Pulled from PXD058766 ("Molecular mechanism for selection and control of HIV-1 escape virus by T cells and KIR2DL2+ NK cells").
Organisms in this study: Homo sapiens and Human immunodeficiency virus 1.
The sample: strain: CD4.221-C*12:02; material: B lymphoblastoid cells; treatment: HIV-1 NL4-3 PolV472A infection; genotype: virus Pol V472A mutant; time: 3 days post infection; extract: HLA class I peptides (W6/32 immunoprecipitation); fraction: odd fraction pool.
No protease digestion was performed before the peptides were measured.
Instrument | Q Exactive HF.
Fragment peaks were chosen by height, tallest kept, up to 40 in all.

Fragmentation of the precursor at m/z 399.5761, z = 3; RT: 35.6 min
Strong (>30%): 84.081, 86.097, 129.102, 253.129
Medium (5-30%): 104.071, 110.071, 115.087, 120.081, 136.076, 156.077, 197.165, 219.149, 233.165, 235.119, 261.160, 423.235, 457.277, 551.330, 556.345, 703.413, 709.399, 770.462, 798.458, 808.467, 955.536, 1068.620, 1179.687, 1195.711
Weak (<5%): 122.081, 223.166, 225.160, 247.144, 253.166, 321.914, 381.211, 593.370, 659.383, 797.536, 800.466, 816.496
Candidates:
1. KIFVGTKGIPH [99%]
PTMs: none; Formula: C57H93N15O13; Calculated monoisotopic mass: 1195.7077 Da; Mass error: -1.0 ppm; Share of listed intensity explained: 59%; Cleavages seen: 8 of 10; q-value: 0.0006
Marked peaks: 156.077 y1, 253.129 y2, 423.235 y4, 551.330 y5, 709.399 y7, 808.467 y8, 955.536 y9, 1068.620 y10, 235.119 y2-H2O, 225.160 b2-NH3, 84.081 imm(K-NH3), 86.097 imm(L/I), 110.071 imm(H), 120.081 imm(F)